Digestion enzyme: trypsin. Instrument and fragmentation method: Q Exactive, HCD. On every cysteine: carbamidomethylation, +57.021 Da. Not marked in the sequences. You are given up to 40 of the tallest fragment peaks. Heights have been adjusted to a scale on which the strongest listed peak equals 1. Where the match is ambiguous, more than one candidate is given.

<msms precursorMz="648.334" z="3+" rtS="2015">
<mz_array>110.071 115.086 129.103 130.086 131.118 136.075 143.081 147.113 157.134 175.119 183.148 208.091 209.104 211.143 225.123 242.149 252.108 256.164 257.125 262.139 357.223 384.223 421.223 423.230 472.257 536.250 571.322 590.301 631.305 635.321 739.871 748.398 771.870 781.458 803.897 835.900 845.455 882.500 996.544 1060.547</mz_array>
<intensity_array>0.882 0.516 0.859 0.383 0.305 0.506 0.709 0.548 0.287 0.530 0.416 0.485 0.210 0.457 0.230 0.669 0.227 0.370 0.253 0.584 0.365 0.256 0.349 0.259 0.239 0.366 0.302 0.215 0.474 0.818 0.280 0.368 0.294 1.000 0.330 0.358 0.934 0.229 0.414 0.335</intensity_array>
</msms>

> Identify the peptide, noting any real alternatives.
AALQQYAHNTPIVDM[Oxidation]VR
Confidence: 0.99

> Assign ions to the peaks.
Imm-H 110.071; a2 115.086; Imm-Y 136.075; b2 143.081; y1 175.119; internal PI-CO 183.148; internal AH 209.104; internal PI 211.143; internal LQ 242.149; internal HN 252.108; b3 256.164; internal QQ 257.125; y3-CH4SO 357.223; b4 384.223; y3 421.223; y7^2 423.230; y4 536.250; y5-CH4SO 571.322; y10-H2O^2 590.301; y5 635.321; y6 748.398; y13-NH3^2 771.870; y7-CH4SO 781.458; y14-NH3^2 835.900; y7 845.455; y8-CH4SO 882.500; y9-CH4SO 996.544; y9 1060.547